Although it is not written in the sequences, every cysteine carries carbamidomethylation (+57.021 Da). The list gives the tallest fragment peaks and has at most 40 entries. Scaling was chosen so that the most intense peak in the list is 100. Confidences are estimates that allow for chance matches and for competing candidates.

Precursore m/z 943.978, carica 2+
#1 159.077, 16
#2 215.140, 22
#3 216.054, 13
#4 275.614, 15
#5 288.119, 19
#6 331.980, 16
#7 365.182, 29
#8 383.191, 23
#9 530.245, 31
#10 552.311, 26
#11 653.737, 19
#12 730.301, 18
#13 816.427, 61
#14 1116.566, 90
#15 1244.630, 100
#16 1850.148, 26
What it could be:
1. ELSAEIQSNVTYYTLR 0.90
Chemical formula: C83H131N21O29; Share of listed intensity explained: 74%; Bond coverage: 5 of 15; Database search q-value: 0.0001; Order not shown by the fragments: E1-E5, S8-V10, T11-Y12, Y13-R16
Peak annotations: 552.311: y_4 | 816.427: y_6 | 1116.566: y_9 | 1244.630: y_10 | 530.245: b_5 | 383.191: b_4-H2O | 215.140: a_2 | 159.077: internal-SA | 288.119: internal-SAE

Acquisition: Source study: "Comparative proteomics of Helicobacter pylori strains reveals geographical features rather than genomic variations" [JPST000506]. Recorded for this sample: organism: Helicobacter pylori. Peptides were generated by digestion with trypsin.